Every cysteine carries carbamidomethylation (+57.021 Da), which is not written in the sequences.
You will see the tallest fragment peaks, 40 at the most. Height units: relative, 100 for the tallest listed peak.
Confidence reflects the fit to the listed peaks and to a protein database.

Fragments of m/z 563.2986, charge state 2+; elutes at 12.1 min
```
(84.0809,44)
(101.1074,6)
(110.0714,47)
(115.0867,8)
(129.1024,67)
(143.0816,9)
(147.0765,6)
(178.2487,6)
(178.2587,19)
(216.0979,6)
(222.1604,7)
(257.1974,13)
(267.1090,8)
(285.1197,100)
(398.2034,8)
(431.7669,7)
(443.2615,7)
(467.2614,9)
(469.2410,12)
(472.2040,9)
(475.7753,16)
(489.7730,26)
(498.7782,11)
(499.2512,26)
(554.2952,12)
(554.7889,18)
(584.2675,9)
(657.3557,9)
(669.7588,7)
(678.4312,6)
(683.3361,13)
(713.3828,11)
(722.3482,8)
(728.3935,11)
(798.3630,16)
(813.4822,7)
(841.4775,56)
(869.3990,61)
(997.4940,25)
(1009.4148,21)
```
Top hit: KKADVDAIHE (confidence 99%)
Modified residues: none; Calculated mass: 1124.5826 Da; Precursor mass error: +0.1 ppm; Protein: Probable ATP-dependent RNA helicase DDX41 (DDX41, Q9UJV9); Residues: 441-450; Stretches of unproven order: none
Peaks accounted for:
y2	285.1197
y8	869.3990
b8	841.4775
Imm-H	110.0714
Imm-K-17	84.0809
y9^2	499.2512
b9^2	489.7730
y9	997.4940
p-17^2	554.7889
y7	798.3630
y6	683.3361
b2	257.1974
y4	469.2410
p-18^2	554.2952
b7	728.3935
b6	657.3557
y5	584.2675
y3	398.2034
y2-18	267.1090
b4	443.2615
a8	813.4822
a1	101.1074

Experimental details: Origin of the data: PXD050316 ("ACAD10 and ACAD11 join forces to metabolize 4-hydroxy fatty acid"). Sample origin: Homo sapiens. The sample: material: cell lysate affinity pull-down; extract: anti-HA pull-down. Proteins were cut into peptides with Glu-C. Setup: Orbitrap Fusion Lumos, HCD.